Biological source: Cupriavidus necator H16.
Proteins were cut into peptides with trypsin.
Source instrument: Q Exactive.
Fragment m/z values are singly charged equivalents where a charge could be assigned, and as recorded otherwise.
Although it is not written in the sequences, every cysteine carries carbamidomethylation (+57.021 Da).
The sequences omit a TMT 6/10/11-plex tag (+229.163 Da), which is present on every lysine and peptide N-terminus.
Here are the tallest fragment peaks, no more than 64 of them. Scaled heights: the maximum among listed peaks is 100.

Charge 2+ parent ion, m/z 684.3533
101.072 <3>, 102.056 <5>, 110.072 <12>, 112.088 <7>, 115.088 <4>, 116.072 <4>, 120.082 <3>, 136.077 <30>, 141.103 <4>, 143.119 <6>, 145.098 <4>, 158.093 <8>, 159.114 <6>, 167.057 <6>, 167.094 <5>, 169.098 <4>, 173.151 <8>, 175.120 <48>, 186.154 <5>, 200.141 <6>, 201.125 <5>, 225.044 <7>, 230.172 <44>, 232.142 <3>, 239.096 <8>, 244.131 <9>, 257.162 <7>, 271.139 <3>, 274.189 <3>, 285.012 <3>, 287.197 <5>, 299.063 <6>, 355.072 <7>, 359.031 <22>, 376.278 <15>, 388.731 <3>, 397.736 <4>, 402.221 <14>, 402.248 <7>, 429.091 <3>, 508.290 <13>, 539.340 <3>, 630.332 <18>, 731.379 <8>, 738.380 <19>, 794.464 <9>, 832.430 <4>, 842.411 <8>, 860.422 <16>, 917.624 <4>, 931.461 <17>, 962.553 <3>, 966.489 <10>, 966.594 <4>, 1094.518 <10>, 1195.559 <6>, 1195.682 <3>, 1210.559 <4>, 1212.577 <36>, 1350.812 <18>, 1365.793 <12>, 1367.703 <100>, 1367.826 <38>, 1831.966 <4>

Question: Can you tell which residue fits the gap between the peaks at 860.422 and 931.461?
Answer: The gap is 71.039, which matches alanine (A), residue mass 71.037.

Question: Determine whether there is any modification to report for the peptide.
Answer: No, nothing to report.

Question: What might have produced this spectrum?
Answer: GDLDTEAYVR 99%

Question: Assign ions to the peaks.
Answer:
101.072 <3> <?>, 102.056 <5> <immonium E>, 110.072 <12> <?>, 112.088 <7> <immonium R-NH3>, 115.088 <4> <?>, 116.072 <4> <?>, 120.082 <3> <?>, 136.077 <30> <immonium Y>, 141.103 <4> <?>, 143.119 <6> <?>, 145.098 <4> <?>, 158.093 <8> <y1-NH3>, 159.114 <6> <?>, 167.057 <6> <?>, 167.094 <5> <?>, 169.098 <4> <?>, 173.151 <8> <?>, 175.120 <48> <y1>, 186.154 <5> <?>, 200.141 <6> <?>, 201.125 <5> <?>, 225.044 <7> <?>, 230.172 <44> <intact tag>, 232.142 <3> <?>, 239.096 <8> <?>, 244.131 <9> <?>, 257.162 <7> <y2-NH3>, 271.139 <3> <?>, 274.189 <3> <y2>, 285.012 <3> <?>, 287.197 <5> <?>, 299.063 <6> <?>, 355.072 <7> <?>, 359.031 <22> <?>, 376.278 <15> <?>, 388.731 <3> <?>, 397.736 <4> <?>, 402.221 <14> <b2>, 402.248 <7> <?>, 429.091 <3> <?>, 508.290 <13> <y4>, 539.340 <3> <?>, 630.332 <18> <b4>, 731.379 <8> <b5>, 738.380 <19> <y6>, 794.464 <9> <?>, 832.430 <4> <a6>, 842.411 <8> <b6-H2O>, 860.422 <16> <b6>, 917.624 <4> <?>, 931.461 <17> <b7>, 962.553 <3> <?>, 966.489 <10> <y8>, 966.594 <4> <?>, 1094.518 <10> <b8>, 1195.559 <6> <?>, 1195.682 <3> <?>, 1210.559 <4> <?>, 1212.577 <36> <?>, 1350.812 <18> <?>, 1365.793 <12> <?>, 1367.703 <100> <prec>, 1367.826 <38> <?>, 1831.966 <4> <?>

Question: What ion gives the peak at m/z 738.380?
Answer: The annotation at m/z 738.380 is y6, which stands for the last 6 residues (TEAYVR), charge 1+.